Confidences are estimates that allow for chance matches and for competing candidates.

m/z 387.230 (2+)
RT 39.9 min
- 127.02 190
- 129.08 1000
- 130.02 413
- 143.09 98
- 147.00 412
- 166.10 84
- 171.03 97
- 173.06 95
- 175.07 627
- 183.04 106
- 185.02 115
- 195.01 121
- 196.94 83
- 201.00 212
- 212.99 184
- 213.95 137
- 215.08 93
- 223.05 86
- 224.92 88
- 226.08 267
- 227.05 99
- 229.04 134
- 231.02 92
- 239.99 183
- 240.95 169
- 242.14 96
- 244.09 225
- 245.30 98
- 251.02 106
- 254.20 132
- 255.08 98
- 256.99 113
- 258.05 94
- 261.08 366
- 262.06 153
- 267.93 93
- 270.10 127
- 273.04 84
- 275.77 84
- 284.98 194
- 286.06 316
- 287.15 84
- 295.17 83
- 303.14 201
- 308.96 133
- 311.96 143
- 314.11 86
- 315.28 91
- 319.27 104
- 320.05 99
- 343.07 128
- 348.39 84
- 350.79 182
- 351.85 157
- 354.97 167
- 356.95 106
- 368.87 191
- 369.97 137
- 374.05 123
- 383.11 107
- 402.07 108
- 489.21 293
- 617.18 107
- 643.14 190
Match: SLAAGLNK (confidence 35%); alternatively KVDGLNK (confidence 25%)
Ions assigned for the first candidate:
147.00 y1
261.08 y2
374.05 y3
201.00 b2
343.07 b4
129.08 y1-18
183.04 b2-18
173.06 a2
244.09 a3 or y2-17

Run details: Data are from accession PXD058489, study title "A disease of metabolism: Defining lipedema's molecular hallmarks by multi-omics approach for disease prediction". Organism of origin: Homo sapiens. Sample conditions: run type: fraction series; material: subcutaneous adipose tissue; fraction: gel slice 1. Peptides were generated by digestion with trypsin. The instrument in this experiment was Orbitrap Fusion Lumos. Fragments were measured at unit resolution, so match them within 0.5 m/z.